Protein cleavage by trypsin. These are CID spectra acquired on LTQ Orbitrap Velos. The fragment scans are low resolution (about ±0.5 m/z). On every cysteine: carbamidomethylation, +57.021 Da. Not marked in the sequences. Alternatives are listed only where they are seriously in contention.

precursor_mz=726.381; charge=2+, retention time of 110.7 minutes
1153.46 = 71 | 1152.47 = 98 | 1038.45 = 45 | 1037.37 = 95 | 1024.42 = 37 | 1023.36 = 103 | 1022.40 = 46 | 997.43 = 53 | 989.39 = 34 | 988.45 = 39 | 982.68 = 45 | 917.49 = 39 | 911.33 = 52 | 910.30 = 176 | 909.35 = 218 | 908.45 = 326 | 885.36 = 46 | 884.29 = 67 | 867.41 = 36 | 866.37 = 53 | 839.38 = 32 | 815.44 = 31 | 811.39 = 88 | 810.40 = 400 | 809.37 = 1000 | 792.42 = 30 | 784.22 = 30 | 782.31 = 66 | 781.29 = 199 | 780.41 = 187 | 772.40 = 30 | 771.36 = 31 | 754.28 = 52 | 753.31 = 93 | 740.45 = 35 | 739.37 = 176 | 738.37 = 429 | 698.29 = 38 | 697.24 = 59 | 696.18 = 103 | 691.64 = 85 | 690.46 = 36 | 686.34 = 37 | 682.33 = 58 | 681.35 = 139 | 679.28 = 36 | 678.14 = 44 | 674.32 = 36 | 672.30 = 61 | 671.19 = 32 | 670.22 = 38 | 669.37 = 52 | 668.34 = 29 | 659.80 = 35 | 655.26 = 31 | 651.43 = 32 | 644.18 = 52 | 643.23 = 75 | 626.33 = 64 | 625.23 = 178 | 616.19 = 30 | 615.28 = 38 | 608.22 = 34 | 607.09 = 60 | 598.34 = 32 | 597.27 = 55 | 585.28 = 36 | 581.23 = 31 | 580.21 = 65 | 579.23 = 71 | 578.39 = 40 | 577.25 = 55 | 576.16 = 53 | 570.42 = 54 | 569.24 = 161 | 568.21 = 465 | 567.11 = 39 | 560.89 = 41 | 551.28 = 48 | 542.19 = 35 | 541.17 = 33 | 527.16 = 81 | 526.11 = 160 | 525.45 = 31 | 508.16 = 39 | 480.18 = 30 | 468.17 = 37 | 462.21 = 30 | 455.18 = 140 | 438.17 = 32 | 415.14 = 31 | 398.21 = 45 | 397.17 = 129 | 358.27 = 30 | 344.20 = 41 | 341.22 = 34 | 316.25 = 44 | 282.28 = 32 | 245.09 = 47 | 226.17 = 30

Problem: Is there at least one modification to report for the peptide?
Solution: Affirmative: a heavy SILAC label on K14.

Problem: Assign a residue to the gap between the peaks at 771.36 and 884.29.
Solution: Gap 112.93: leucine or isoleucine (L/I), residue mass 113.08.

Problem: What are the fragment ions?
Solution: 226.17 (y2 +AK[+8.0142]); 341.22 (y3 +D); 455.18 (y4 +N); 568.21 (y5 +I); 681.35 (y6 +I); 738.37 (y7 +G); 809.37 (y8 +A); 908.45 (y9 +V); 1037.37 (y10 +E); 1152.47 (y11 +D); 415.14 (b4); 643.23 (b6 +EV); 771.36 (b8 +AG); 884.29 (b9 +I); 997.43 (b10 +I); 438.17 (y4-NH3); 397.17 (b4-H2O); 526.11 (b5-H2O); 625.23 (b6-H2O); 696.18 (b7-H2O); 753.31 (b8-H2O); 866.37 (b9-H2O); 615.28 (a6); 398.21 (b4-H2O 13C); 569.24 (y5 13C); 626.33 (b6-H2O 13C); 682.33 (y6 13C); 697.24 (b7-H2O 13C); 739.37 (y7 13C); 754.28 (b8-H2O 13C); 810.40 (y8 13C); 867.41 (b9-H2O 13C); 885.36 (b9 13C); 909.35 (y9 13C); 1038.45 (y10 13C); 1153.46 (y11 13C)

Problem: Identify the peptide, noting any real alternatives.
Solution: EGLDEVAGIINDAK[+8.0142] (0.99)

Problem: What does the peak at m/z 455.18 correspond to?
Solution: The ion y4 gives the peak at m/z 455.18; it corresponds to the last 4 residues (NDAK), charge 1+.

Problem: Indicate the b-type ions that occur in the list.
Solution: b4, b6, b8, b9 and b10.